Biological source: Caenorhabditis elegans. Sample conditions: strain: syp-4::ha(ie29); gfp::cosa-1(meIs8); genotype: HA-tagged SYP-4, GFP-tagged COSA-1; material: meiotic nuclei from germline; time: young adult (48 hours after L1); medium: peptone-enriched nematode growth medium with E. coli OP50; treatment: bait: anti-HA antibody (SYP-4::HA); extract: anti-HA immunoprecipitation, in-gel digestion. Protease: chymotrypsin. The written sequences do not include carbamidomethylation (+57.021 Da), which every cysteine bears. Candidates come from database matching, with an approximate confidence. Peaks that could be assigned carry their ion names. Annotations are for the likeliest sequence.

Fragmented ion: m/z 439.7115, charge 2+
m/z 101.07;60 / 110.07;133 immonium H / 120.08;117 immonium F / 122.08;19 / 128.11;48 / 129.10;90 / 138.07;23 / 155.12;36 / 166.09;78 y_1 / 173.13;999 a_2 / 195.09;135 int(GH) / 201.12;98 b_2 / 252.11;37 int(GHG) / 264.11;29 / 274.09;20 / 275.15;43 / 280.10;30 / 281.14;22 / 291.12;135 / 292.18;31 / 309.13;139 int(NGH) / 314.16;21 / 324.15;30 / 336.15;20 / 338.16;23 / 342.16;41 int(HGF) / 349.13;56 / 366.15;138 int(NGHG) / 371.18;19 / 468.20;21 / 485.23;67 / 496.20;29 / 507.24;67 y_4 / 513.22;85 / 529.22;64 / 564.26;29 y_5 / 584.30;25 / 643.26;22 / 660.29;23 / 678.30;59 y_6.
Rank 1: TVNGHGFF
Match probability: 0.85
Formula: C41H55N11O11; Monoisotopic mass: 877.4083 Da; Precursor mass error: +0.2 ppm; Matched intensity: 65%; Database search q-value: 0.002; Peptide ends: one end was not made by the enzyme